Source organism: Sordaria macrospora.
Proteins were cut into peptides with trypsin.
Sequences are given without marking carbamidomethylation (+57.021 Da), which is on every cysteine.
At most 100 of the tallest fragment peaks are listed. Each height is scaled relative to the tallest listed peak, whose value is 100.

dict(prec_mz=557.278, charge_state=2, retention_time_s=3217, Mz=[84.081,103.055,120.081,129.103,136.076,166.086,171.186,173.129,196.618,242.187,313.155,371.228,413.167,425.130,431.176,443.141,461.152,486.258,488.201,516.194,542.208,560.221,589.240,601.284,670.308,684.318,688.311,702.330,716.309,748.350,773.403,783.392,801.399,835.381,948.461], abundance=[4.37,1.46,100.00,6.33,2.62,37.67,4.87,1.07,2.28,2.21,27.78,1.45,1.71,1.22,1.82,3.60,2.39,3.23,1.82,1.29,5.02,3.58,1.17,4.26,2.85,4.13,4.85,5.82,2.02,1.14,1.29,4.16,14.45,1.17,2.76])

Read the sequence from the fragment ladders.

The precursor is at m/z 557.278, its charge is 2+, and its neutral mass is 1112.541 Da.

From the N-terminus, the b series, with one proton (1.007) as its origin:
b2 242.187: +241.180 = tentatively K + L/I, order unknown
b3 371.228: +129.041 = E
b4 486.258: +115.030 = D
b5 601.284: +115.026 = D
b6 702.330: +101.046 = T
b7 801.399: +99.069 = V
b8 948.461: +147.062 = F
Mass difference, last b ion to MH+ minus H2O: 147.08 = F

These singly charged ions give only part of the sequence: (241.180 Da)EDDTVFF.

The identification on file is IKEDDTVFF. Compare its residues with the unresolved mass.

IK weighs 241.179, for the gap of 241.180.
Total: 1112.539 Da calculated, 1112.541 Da from the precursor.

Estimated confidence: 99%
Explained peaks:
m/z 84.081: immonium K-NH3
m/z 120.081: immonium F
m/z 166.086: y(1)
m/z 242.187: b(2)
m/z 313.155: y(2)
m/z 371.228: b(3)
m/z 431.176: internal DDTV
m/z 461.152: internal EDDT
m/z 486.258: b(4)
m/z 488.201: internal KEDD
m/z 601.284: b(5)
m/z 684.318: b(6)-H2O
m/z 702.330: b(6)
m/z 773.403: a(7)
m/z 783.392: b(7)-H2O
m/z 801.399: b(7)
m/z 948.461: b(8)